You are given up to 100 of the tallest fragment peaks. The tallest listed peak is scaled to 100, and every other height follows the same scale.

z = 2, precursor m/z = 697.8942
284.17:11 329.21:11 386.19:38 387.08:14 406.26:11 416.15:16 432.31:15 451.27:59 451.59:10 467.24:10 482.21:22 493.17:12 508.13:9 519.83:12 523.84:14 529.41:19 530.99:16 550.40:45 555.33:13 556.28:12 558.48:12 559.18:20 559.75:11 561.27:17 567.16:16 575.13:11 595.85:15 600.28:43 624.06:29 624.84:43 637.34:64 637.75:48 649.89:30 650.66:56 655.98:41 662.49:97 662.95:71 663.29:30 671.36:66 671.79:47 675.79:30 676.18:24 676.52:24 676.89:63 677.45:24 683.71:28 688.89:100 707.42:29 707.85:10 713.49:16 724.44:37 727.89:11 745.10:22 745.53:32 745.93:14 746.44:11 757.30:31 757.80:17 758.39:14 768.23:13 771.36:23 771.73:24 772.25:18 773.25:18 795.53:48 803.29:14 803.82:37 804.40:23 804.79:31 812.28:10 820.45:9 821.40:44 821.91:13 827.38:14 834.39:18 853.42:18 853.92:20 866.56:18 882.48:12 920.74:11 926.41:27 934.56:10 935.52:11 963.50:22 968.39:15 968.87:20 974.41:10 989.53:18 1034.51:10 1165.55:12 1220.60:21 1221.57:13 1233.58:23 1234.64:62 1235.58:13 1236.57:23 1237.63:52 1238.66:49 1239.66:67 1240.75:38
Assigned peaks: 432.31: y4, 561.27: y5, 803.29: y7, 989.53: y9, 406.26: b1, 493.17: b2, 834.39: b5, 963.50: b6, 1034.51: b7, 1220.60: b9, 688.89: parent-H2O++, 1221.57: b9 isotope
Call: [TMTpro]-TSVLEEAVSR (fairly high)
Chemical formula: C53[13C]7H104N14[15N]2O21 | Calculated monoisotopic mass: 1393.7737 Da | Matched intensity: 10% | Cleavages seen: 7 of 9 | Species: Streptomyces formicae | Order not shown by the fragments: L4-E5, V8-S9

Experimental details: The sample material stems from Streptomyces formicae. Sample conditions: material: whole-cell biomass; medium: SFM agar; time: 5 days growth. Proteolytic enzyme: trypsin. Tandem mass spectra were obtained on Orbitrap Eclipse by means of CID fragmentation. Fragment masses are of low resolution, good to about 0.5 m/z.